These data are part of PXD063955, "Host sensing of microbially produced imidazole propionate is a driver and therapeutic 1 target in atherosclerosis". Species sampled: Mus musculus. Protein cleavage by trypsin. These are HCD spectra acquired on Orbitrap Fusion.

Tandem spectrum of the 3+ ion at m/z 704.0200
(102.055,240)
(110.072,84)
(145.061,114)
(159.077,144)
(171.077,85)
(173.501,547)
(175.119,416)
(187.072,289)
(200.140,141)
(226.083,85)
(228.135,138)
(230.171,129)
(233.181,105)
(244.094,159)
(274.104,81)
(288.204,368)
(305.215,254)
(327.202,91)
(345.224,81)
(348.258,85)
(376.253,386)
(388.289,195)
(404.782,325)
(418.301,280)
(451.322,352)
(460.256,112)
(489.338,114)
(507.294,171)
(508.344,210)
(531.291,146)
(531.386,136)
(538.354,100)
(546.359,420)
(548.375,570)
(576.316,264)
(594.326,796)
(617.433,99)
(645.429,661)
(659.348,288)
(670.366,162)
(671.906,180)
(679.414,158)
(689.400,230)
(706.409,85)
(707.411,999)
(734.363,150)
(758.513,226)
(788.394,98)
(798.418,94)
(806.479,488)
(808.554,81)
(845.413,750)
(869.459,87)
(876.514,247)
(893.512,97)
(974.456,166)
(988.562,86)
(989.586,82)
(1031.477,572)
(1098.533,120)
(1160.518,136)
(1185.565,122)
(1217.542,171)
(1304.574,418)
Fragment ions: 175.12 [y1 +R]; 288.20 [y2 +I]; 531.29 [y4 +NE]; 659.35 [y5 +Q]; 788.39 [y6 +E]; 845.41 [y7 +G]; 974.46 [y8 +E]; 1031.48 [y9 +G]; 1160.52 [y10 +E]; 1217.54 [y11 +G]; 1304.57 [y12 +S]; 376.25 [b1 +[TMTpro]-A]; 507.29 [b2 +M]; 594.33 [b3 +S]; 707.41 [b4 +L]; 806.48 [b5 +V]; 893.51 [b6 +S]; 576.32 [b3-H2O]; 689.40 [b4-H2O]; 348.26 [a1]; 679.41 [a4]; 145.06 [int(SG)]; 159.08 [int(GE-CO)]; 187.07 [int(GE)]; 226.08 [int(NE-H2O)]; 244.09 [int(NE)]; 274.10 [int(SGE)]; 102.06 [imm(E)]; 305.22 [intact tag]
Likeliest peptide: [TMTpro]-AMSLVSGEGEGEQNEIR
How sure: firm, 99%
Modifications: a TMTpro tag on the N-terminus; Chemical formula: C80[13C]7H145N23[15N]2O33S; Calculated mass: 2109.0333 Da; Share of listed intensity explained: 56%; Bond coverage: 15 of 16; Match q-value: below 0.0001; Protein's organism: Mus musculus; Measured neutral mass: 2109.038 Da